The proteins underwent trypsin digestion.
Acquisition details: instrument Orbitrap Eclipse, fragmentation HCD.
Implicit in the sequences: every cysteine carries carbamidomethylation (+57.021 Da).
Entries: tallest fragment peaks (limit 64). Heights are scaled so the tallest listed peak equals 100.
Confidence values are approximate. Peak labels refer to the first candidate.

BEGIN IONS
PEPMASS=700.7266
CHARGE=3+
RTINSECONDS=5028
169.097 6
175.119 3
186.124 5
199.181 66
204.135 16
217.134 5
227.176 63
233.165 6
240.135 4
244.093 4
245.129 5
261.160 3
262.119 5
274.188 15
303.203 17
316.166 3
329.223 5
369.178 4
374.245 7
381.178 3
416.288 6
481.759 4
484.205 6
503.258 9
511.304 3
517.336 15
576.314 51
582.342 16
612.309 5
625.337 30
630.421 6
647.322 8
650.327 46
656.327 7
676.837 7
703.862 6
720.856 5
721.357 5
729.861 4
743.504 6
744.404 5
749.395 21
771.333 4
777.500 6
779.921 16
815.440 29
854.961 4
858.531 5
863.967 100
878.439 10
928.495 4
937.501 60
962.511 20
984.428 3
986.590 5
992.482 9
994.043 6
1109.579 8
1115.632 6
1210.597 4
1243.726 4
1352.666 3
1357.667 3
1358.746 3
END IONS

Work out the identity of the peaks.
169.097  internal-PA
186.124  y2-H2O
199.181  a2
204.135  y2
217.134  internal-FP-CO
227.176  b2
233.165  internal-IF-CO
240.135  internal-PAA
244.093  internal-QD
245.129  internal-FP
261.160  internal-IF
303.203  y3
316.166  internal-FPA
369.178  internal-PAAE
374.245  b3
416.288  y4
484.205  internal-PAAED
517.336  y5
576.314  y16^3
625.337  y17^3
630.421  y6
743.504  y7
744.404  y13^2
779.921  y14^2
815.440  y15^2
854.961  y16-H2O^2
858.531  y8
863.967  y16^2
928.495  y17-H2O^2
937.501  y17^2
986.590  y9
994.043  y18^2
1115.632  y10
1243.726  y11
1357.667  b12
1358.746  y12

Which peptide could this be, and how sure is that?
IIFPAAEDKEQDLITIVGK
Assignment confidence: 0.99